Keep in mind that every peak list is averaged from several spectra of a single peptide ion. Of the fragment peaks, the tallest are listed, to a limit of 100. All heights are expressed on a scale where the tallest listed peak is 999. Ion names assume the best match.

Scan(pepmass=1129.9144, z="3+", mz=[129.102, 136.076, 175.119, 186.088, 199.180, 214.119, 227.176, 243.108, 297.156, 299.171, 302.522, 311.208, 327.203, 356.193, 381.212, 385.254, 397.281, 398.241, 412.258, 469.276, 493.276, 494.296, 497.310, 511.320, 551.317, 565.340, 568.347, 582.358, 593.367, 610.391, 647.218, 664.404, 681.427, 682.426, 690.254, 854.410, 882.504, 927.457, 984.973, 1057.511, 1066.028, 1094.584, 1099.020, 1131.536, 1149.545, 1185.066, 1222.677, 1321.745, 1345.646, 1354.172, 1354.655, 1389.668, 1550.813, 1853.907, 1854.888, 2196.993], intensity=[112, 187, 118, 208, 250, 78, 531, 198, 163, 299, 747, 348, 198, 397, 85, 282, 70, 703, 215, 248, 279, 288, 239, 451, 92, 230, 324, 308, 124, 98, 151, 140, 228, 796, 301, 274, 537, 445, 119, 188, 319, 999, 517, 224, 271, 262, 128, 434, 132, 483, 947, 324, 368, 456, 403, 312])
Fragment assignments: 175.119: y1 +R | 385.254: y3 +PL | 682.426: y6 +PSI | 882.504: y8 +AE | 1094.584: y10 +PD | 1222.677: y11 +K | 1321.745: y12 +V | 1550.813: y15 +GGD | 1853.907: y18 +GMD | 927.457: y18^2 | 984.973: y19^2 +N(deam) | 2196.993: y21 +PM | 1099.020: y21^2 | 1149.545: y22^2 +T | 1185.066: y23^2 +A | 1354.172: y27^2 | 1389.668: y28^2 +A | 227.176: b2 +IL | 511.320: b5 +VNA | 610.391: b6 +V | 681.427: b7 +A | 568.347: y5-NH3 | 1345.646: y27-NH3^2 | 494.296: b5-NH3 | 593.367: b6-NH3 | 664.404: b7-NH3 | 199.180: a2 | 186.088: internal NA | 214.119: internal VN | 297.156: internal APGA | 327.203: internal LVN | 356.193: internal NAVA | 398.241: internal LVNA | 647.218: internal PMN(deam)GMD | 1354.655: y27^2 M+1 | 1854.888: y18 M+1
Interpretation: ILVNAVAPGAIATPMN(deam)GMDGGDVKPDAEPSIPLR
Confidence: 99%
Molecular formula: C147H243N39O48S2 | Theoretical neutral mass: 3386.7214 Da | Matched intensity: 72% | Stretches of unproven order: V3-A5, P8-I11, P14-M15, G17-D19, G20-D22, P25-D26, A27-E28, P29-I31, P32-L33

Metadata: Biological source: Escherichia coli. The fragmentation method was HCD.